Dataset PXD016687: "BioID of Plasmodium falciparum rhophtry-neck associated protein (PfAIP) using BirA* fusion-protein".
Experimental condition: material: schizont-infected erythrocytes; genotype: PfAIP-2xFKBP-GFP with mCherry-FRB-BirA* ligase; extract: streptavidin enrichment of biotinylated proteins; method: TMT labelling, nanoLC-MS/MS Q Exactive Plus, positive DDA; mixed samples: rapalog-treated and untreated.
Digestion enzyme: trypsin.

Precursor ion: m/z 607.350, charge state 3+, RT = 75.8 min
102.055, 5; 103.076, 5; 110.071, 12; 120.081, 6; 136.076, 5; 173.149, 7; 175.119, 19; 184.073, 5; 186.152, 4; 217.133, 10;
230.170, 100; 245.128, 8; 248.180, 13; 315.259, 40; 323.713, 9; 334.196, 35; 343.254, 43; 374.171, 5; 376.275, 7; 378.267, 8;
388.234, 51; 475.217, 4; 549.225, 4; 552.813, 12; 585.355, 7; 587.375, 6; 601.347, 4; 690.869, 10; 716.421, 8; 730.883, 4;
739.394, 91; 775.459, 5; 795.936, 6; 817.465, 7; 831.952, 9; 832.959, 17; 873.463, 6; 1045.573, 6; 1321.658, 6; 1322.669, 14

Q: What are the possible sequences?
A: (+229.16)-IPFETIDENK(+229.16)R [0.99]

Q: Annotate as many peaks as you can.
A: 102.055 (immonium E), 120.081 (immonium F), 175.119 (y1+), 217.133 (internal PF-CO), 230.170 (whole tag), 245.128 (internal PF), 315.259 (a1+), 323.713 (y3++), 343.254 (b1+), 374.171 (internal PFE), 388.234 (y4++), 475.217 (internal PFET), 552.813 (y7++), 587.375 (b3+), 601.347 (precursor-H2O+++), 690.869 (y9++), 716.421 (b4+), 730.883 (y10-NH3++), 739.394 (y10++), 775.459 (y4+), 817.465 (b5+), 873.463 (y5-NH3+), 1045.573 (b7+)

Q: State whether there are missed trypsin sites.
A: After K10; 1 in total.